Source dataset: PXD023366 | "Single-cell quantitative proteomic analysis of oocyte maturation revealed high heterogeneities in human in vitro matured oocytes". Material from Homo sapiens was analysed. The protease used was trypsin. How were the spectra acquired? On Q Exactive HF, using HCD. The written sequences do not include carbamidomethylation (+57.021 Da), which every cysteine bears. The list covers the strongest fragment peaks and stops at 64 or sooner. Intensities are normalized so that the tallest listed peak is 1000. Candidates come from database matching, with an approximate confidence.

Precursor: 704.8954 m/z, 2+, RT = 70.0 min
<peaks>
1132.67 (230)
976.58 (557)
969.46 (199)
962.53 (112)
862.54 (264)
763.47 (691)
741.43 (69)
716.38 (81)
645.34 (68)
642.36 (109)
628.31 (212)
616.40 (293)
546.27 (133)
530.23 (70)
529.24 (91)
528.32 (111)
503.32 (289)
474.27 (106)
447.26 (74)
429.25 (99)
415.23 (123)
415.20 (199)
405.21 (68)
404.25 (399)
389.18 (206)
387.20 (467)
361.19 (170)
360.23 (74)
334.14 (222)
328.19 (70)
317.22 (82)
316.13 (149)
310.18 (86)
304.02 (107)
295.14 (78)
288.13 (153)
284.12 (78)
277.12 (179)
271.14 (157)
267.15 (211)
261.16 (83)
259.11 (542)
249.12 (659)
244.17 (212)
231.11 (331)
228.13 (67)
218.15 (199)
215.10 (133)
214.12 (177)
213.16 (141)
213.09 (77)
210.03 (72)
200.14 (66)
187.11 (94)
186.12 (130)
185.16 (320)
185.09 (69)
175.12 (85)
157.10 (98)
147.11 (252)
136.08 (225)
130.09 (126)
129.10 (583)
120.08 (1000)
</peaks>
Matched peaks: 147.11 [y1], 218.15 [y2], 317.22 [y3], 404.25 [y4], 503.32 [y5], 616.40 [y6], 763.47 [y7], 862.54 [y8], 976.58 [y9], 1132.67 [y11], 277.12 [b2], 334.14 [b3], 129.10 [y1-H2O], 130.09 [y1-NH3], 200.14 [y2-H2O], 259.11 [b2-H2O], 316.13 [b3-H2O], 415.20 [b4-H2O], 529.24 [b5-H2O], 530.23 [b5-NH3], 628.31 [b6-H2O], 249.12 [a2], 157.10 [internal GV], 185.16 [internal IV-CO], 186.12 [internal VN-CO], 187.11 [internal VS], 213.16 [internal IV], 214.12 [internal VN], 261.16 [internal FI], 271.14 [internal GVN], 360.23 [internal VFI], 361.19 [internal NVF], 447.26 [internal FIVS], 474.27 [internal NVFI], 120.08 [Imm-F]
Best match: EFGVNVFIVSVAK (0.99)
Modifications: none
Molecular formula: C67H105N15O18
Monoisotopic mass: 1407.7762 Da
Error: +0.0 ppm
Cleavages seen: 11 of 12
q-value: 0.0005
From protein: Cochlin (COCH, O43405)
Taxon: Homo sapiens
Neutral mass: 1407.776 Da